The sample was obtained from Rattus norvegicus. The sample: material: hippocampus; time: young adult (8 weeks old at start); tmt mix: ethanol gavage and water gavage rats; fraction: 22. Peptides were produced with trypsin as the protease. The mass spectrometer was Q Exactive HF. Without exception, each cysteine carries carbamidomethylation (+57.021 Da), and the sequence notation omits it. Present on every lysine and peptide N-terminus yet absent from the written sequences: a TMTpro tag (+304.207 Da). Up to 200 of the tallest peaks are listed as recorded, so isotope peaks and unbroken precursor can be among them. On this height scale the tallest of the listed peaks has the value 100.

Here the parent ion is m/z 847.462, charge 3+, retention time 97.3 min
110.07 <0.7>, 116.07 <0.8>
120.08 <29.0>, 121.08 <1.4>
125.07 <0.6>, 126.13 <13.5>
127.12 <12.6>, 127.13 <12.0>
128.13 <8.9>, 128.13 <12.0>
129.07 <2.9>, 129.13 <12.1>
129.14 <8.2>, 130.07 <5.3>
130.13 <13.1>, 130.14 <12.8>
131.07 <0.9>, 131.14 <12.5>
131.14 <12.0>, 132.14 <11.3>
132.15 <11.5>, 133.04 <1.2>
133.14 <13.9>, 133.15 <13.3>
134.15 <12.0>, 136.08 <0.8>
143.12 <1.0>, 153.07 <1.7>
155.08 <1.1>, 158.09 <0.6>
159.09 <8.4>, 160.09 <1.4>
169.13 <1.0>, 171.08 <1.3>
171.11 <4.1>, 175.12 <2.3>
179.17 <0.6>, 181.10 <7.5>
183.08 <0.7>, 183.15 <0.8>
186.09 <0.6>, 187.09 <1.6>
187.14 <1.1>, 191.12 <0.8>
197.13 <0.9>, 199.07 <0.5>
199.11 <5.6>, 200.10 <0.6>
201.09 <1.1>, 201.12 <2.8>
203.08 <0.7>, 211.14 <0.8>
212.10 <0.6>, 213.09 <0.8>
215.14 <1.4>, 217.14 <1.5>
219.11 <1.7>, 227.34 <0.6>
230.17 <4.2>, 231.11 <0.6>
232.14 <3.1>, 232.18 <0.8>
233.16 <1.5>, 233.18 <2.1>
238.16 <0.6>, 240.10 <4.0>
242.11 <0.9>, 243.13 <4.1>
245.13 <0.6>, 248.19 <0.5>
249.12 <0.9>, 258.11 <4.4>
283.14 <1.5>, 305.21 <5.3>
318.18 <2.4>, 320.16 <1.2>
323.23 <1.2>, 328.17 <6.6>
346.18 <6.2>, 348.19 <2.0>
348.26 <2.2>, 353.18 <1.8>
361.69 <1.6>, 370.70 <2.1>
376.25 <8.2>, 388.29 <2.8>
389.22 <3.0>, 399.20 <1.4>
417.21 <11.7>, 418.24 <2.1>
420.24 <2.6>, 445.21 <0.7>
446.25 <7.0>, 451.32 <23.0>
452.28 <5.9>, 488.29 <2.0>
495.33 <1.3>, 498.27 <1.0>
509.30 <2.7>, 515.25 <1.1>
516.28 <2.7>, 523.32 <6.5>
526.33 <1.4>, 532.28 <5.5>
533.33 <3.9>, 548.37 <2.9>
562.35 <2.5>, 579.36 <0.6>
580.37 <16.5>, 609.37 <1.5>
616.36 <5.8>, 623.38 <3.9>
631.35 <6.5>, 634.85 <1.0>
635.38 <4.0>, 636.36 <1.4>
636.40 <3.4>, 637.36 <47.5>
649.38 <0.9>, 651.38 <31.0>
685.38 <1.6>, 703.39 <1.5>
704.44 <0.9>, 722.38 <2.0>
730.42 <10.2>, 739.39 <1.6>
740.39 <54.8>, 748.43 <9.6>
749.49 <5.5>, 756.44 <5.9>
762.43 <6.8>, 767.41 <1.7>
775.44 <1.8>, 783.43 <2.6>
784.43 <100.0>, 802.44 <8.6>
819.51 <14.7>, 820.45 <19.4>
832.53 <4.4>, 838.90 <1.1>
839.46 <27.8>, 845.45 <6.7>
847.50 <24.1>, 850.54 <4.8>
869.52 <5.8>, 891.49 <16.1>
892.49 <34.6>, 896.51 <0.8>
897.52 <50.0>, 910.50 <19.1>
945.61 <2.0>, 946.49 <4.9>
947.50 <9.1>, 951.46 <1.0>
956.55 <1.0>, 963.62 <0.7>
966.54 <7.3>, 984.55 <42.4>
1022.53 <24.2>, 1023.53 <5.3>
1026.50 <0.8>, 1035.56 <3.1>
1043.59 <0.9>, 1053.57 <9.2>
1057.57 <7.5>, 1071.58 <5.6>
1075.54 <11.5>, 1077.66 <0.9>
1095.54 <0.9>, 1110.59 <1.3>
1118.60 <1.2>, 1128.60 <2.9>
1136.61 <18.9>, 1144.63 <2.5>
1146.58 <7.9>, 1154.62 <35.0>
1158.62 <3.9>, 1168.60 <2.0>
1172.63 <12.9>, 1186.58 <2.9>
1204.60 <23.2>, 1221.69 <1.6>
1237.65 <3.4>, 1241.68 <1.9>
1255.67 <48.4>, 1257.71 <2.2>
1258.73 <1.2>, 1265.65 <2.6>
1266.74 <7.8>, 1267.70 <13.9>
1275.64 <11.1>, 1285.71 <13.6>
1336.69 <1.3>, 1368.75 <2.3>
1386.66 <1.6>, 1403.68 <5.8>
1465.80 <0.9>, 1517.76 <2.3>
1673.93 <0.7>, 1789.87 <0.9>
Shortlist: {"FGQFISSTLPTFAVCEK": 0.99}
Mods: only the fixed ones; Monoisotopic mass: 2539.3642 Da; Intensity explained: 65%; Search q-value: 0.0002; Measured neutral mass: 2539.364 Da
Fragment annotation: 120.08 = Imm-F; 121.08 = Imm-F iso1; 126.13 = reporter; 127.12 = reporter; 127.13 = reporter; 128.13 = reporter; 128.13 = reporter; 129.13 = reporter; 129.14 = reporter; 130.13 = reporter; 130.14 = reporter; 131.14 = reporter; 131.14 = reporter; 132.14 = reporter; 132.15 = reporter; 133.04 = Imm-C(cam); 133.14 = reporter; 133.15 = reporter; 134.15 = reporter; 143.12 = internal-AV-28; 158.09 = internal-GQ-28; 171.11 = internal-AV; 181.10 = internal-PT-18; 183.15 = internal-LP-28; 186.09 = internal-GQ; 187.14 = internal-TL-28; 191.12 = internal-FA-28; 197.13 = internal-TL-18; 199.11 = internal-PT; 201.12 = internal-IS; 211.14 = internal-LP; 215.14 = internal-TL; 219.11 = internal-FA; 231.11 = internal-TF-18; 249.12 = internal-TF; 305.21 = intact tag; 318.18 = internal-FAV; 320.16 = internal-TFA; 328.17 = internal-PTF-18; 346.18 = internal-PTF; 348.19 = internal-FIS; 361.69 = y3-18^2; 370.70 = y3^2; 389.22 = internal-QFI; 417.21 = internal-PTFA; 451.32 = y1; 452.28 = b1; 509.30 = b2; 516.28 = internal-PTFAV; 562.35 = y2-18; 580.37 = y2; 609.37 = a3; 637.36 = b3; 722.38 = y3-18; 740.39 = y3; 756.44 = a4; 767.41 = b4-17; 784.43 = b4; 839.46 = y4; 869.52 = a5; 892.49 = y5-18; 897.52 = b5; 910.50 = y5; 956.55 = a6; 966.54 = b6-18; 984.55 = b6; 1043.59 = a7; 1053.57 = b7-18; 1057.57 = y6; 1071.58 = b7; 1144.63 = a8; 1154.62 = b8-18; 1158.62 = y7; 1172.63 = b8; 1237.65 = y8-18; 1255.67 = y8; 1267.70 = b9-18; 1285.71 = b9; 1368.75 = y9; 1465.80 = b11-18
Further peaks fit a co-eluting peptide: DITWAMLEAGAETDVVNSVGR [z=3] - 175.12 = y1; 232.14 = y2; 418.24 = y4; 532.28 = y5; 533.33 = b2; 631.35 = y6; 730.42 = y7; 820.45 = b4; 845.45 = y8; 891.49 = b5; 946.49 = y9; 1022.53 = b6; 1075.54 = y10; 1146.58 = y11; 1403.68 = y14